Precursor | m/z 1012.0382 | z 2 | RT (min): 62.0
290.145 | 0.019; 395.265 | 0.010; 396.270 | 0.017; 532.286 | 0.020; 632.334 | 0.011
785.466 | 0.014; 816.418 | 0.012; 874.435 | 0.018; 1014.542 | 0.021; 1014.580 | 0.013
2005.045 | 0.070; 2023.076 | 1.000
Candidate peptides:
  IPAIIYNLNHQNTQIDR [90%]
Calculated monoisotopic mass: 2022.0647 Da
Mass error: -1.4 ppm
Explained intensity: 86%
Bonds covered: 4 of 16
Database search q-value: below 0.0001
Protein: Phosphoglycerol transferase MdoB (SAMN05444388_1256, A0A1M6Y1X4)
Position in protein: 529-545
Organism: Flavobacterium johnsoniae
Residues whose order the peaks leave open: I1-I4, I5-H10, Q11-N12, T13-I15, D16-R17
Peaks accounted for:
290.145,y2 +DR
632.334,y5 +TQI
874.435,y7 +QN
395.265,b4
2023.076,prec

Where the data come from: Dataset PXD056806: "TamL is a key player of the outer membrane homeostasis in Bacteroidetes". The analysed material came from Flavobacterium johnsoniae. Sample conditions: medium: CYE medium. The peptides result from digestion with trypsin. Instrument for these spectra: timsTOF Pro.